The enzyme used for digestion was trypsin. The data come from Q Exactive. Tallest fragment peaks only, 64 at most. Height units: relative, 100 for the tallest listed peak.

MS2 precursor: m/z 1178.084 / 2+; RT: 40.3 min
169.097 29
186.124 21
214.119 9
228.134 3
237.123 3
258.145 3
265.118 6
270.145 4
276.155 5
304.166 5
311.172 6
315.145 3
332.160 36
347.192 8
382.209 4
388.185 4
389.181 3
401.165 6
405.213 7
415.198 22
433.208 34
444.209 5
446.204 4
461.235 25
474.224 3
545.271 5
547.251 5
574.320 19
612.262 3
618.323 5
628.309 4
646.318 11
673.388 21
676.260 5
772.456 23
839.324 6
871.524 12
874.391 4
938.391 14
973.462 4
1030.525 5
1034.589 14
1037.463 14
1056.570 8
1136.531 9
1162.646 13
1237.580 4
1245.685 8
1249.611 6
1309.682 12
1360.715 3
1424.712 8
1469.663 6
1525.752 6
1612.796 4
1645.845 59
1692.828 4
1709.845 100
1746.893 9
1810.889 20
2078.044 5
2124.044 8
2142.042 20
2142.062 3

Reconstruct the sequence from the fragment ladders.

Precursor m/z 1178.084, charge 2+, neutral mass 2354.153 Da.

y series, read from the C-terminus, beginning at water plus a proton (19.018):
y2 276.155: +257.137 = a mass that would fit E + K, or R + T
y3 347.192: +71.037 = A
y4 461.235: +114.043 = N
y5 574.320: +113.085 = L/I
y6 673.388: +99.068 = V
y7 772.456: +99.068 = V
y8 871.524: +99.068 = V
y9 1034.589: +163.065 = Y
y ion 1162.646: +128.057 = a mass that would fit Q, or A + G
y ion 1309.682: +147.036 = M(+15.99)
y ion 1424.712: +115.030 = D
y ion 1525.752: +101.040 = T
y ion 1612.796: +87.044 = S
y ion 1709.845: +97.049 = P
y ion 1810.889: +101.044 = T
y ion 2142.042: +331.153 = residues left unassigned
From the end of the y ladder to the whole peptide (MH+): 213.12 = a mass that would fit G + R, or N + V

b ladder, starting at 1.007 for a proton, read from the N-terminus:
b2 214.119: +213.112 = a mass that would fit G + R, or N + V
b3 311.172: +97.053 = P
b4 382.209: +71.037 = A
b5 545.271: +163.062 = Y
b6 646.318: +101.047 = T

What the steps support is [213.112 Da]PAYTPSTDM[Oxidation][128.057 Da]YVVVLNA[257.137 Da]; they leave the rest open. L stands for leucine or isoleucine, which have the same mass.

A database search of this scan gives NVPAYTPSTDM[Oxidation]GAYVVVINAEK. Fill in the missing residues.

213.112 = NV (calculated 213.111)
128.057 = GA (calculated 128.059)
257.137 = EK (calculated 257.138)
Calculated mass 2354.146 Da; observed 2354.153 Da.

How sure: 99%
Assignments:
m/z 169.097: internal-PA
m/z 186.124: a2
m/z 214.119: b2
m/z 228.134: internal-IN
m/z 237.123: internal-YT-CO
m/z 258.145: y2-H2O
m/z 265.118: internal-YT
m/z 276.155: y2
m/z 311.172: b3
m/z 332.160: internal-PAY
m/z 347.192: y3
m/z 382.209: b4
m/z 401.165: internal-PSTD
m/z 433.208: internal-PAYT
m/z 444.209: y4-NH3
m/z 461.235: y4
m/z 545.271: b5
m/z 574.320: y5
m/z 618.323: a6
m/z 628.309: b6-H2O
m/z 646.318: b6
m/z 673.388: y6
m/z 772.456: y7
m/z 871.524: y8
m/z 1034.589: y9
m/z 1162.646: y11
m/z 1245.685: y12-CH4SO
m/z 1309.682: y12
m/z 1360.715: y13-CH4SO
m/z 1424.712: y13
m/z 1525.752: y14
m/z 1612.796: y15
m/z 1645.845: y16-CH4SO
m/z 1692.828: y16-NH3
m/z 1709.845: y16
m/z 1746.893: y17-CH4SO
m/z 1810.889: y17
m/z 2078.044: y20-CH4SO
m/z 2124.044: y20-H2O
m/z 2142.042: y20